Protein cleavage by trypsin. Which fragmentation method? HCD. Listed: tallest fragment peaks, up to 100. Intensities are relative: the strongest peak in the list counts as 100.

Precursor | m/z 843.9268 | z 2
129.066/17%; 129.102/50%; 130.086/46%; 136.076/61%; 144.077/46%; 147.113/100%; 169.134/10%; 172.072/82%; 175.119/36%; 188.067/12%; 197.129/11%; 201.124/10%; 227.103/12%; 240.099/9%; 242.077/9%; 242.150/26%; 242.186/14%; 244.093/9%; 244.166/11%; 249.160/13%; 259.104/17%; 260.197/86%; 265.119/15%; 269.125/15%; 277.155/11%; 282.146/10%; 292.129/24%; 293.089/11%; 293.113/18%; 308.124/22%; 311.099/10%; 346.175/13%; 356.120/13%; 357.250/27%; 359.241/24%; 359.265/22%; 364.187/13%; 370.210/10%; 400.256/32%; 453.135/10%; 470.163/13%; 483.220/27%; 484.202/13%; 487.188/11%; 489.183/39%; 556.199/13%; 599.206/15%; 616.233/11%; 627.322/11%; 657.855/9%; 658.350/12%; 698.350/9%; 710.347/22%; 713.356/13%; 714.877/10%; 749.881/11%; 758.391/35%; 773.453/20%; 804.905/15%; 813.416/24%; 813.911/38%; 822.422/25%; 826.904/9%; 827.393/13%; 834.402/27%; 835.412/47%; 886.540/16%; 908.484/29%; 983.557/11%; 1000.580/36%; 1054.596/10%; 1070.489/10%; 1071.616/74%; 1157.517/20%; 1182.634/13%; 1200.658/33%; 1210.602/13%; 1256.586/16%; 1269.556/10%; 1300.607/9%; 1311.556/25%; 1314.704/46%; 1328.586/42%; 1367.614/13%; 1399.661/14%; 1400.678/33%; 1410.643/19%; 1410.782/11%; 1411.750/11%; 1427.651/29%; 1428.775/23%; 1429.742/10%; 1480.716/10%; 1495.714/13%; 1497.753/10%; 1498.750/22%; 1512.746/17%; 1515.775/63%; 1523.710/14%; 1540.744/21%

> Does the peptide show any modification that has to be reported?
Yes. Modification list: carbamylation on the N-terminus.

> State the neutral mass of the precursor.
Take the m/z, subtract 1.00728, multiply what remains by 2, and you get 1685.839 Da.

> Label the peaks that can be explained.
147.113 [y1 +K]; 260.197 [y2 +L]; 359.265 [y3 +V]; 773.453 [y6 +REE]; 886.540 [y7 +L]; 1000.580 [y8 +N]; 1071.616 [y9 +A]; 1200.658 [y10 +E]; 1314.704 [y11 +N]; 657.855 [y11++]; 714.877 [y12++ +N]; 1515.775 [y13 +S]; 758.391 [y13++]; 172.072 [b1 +[Carbamyl]-Q]; 259.104 [b2 +S]; 487.188 [b4 +NN]; 616.233 [b5 +E]; 1070.489 [b9]; 1328.586 [b11 +EE]; 1427.651 [b12 +V]; 1540.744 [b13 +L]; 129.102 [y1-H2O]; 130.086 [y1-NH3]; 242.186 [y2-H2O]; 983.557 [y8-NH3]; 1054.596 [y9-NH3]; 1498.750 [y13-NH3]; 749.881 [y13-NH3++]; 242.077 [b2-NH3]; 356.120 [b3-NH3]; 470.163 [b4-NH3]; 599.206 [b5-NH3]; 1311.556 [b11-NH3]; 1523.710 [b13-NH3]; 144.077 [a1]; 1399.661 [a12]; 1512.746 [a13]; 835.412 [precursor-NH3++]; 244.093 [int. NE]

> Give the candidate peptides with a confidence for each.
[Carbamyl]-QSNNEANLREEVLK [almost certain, 99%]

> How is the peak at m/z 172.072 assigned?
Peak at m/z 172.072, assigned b1: the first residue (Q), charge 1+.

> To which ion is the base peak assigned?
Assignment for m/z 147.113: y1, i.e. the last residue (K), charge 1+.